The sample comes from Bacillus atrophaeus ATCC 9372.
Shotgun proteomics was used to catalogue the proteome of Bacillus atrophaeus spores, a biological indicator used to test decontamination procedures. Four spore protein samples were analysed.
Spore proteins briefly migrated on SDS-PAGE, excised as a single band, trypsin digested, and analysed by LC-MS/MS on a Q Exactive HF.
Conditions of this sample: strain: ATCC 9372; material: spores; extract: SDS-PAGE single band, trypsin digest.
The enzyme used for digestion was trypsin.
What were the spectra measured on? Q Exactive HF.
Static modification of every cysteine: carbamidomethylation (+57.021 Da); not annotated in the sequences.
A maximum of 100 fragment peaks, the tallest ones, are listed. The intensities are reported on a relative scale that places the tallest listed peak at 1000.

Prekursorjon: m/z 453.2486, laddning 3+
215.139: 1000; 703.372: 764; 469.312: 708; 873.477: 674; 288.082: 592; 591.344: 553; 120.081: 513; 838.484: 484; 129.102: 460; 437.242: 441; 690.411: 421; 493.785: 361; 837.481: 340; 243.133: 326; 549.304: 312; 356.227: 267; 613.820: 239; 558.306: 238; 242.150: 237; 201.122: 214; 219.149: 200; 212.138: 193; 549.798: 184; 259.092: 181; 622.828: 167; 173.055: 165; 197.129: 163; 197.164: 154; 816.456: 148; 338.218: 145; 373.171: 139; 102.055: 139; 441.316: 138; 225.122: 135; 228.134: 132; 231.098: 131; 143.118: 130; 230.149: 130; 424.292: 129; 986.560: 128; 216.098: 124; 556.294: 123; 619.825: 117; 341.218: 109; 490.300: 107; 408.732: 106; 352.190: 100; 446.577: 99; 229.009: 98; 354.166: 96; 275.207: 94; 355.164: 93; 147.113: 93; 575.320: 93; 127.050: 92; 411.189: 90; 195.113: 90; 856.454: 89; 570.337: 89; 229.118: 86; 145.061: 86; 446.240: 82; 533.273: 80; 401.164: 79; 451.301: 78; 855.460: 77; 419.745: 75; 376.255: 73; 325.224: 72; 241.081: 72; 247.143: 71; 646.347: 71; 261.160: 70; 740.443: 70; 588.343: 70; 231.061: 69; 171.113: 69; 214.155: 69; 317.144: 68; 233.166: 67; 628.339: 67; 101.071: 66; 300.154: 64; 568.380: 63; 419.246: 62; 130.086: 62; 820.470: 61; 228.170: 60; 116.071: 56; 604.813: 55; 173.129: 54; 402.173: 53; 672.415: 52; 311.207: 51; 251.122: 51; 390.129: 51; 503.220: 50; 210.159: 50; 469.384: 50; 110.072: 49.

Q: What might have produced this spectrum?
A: LEELGLGLRKDD (99%)

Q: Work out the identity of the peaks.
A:
646.347	y5
703.372	y6
352.190	y6²⁺
816.456	y7
408.732	y7²⁺
873.477	y8
437.242	y8²⁺
986.560	y9
493.785	y9²⁺
558.306	y10²⁺
622.828	y11²⁺
243.133	b2
231.061	y2-H2O
628.339	y5-H2O
855.460	y8-H2O
856.454	y8-NH3
549.304	y10-H2O²⁺
549.798	y10-NH3²⁺
613.820	y11-H2O²⁺
225.122	b2-H2O
354.166	b3-H2O
215.139	a2
228.134	int(GLG)
300.154	int(ELG)
341.218	int(LGLG)
102.055	imm E

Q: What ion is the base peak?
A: Peak at m/z 215.139, assigned a2: the first 2 residues (LE), charge 1+, minus CO.